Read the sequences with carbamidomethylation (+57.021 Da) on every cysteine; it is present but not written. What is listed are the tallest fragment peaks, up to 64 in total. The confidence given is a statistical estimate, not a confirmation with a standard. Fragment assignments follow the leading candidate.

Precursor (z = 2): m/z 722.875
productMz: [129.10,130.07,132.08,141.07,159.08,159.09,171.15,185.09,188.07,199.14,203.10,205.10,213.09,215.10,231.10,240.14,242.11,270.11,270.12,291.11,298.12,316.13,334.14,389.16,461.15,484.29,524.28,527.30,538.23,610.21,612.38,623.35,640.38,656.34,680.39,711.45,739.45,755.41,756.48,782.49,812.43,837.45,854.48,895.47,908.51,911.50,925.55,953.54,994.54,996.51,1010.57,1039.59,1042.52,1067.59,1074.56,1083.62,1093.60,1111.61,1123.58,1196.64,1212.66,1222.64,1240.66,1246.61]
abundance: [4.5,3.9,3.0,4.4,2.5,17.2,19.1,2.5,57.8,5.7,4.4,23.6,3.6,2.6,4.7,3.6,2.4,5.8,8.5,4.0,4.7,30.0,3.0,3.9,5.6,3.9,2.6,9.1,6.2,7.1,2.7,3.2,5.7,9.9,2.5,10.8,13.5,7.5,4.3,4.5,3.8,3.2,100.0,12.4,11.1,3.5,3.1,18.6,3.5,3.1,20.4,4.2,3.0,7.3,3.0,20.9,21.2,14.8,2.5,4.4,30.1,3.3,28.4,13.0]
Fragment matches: {"y1": 205.10, "y2": 334.14, "y9": 1074.56, "y11": 1246.61, "b2": 199.14, "b5": 527.30, "b6": 640.38, "b7": 739.45, "b8": 854.48, "b9": 953.54, "b10": 1010.57, "b11": 1111.61, "b12": 1240.66, "y2-H2O": 316.13, "b6-NH3": 623.35, "b8-NH3": 837.45, "b11-H2O": 1093.60, "b12-H2O": 1222.64, "a2": 171.15, "a6": 612.38, "a7": 711.45, "a9": 925.55, "a11": 1083.62, "a12": 1212.66, "int GT-H2O": 141.07, "int GT": 159.08, "int TE-CO": 203.10, "int TE-H2O": 213.09, "int VD": 215.10, "int TE": 231.10, "int DRLV": 484.29, "immonium W": 159.09}
Rank 1: VVGDRLVDVGTEW
Probability: 99%
Theoretical neutral mass: 1443.7358 Da | Bond coverage: 10 of 12 | Protein's organism: Caenorhabditis elegans | Observed mass: 1443.735 Da

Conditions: The sample was prepared from Caenorhabditis elegans. The protease used was chymotrypsin.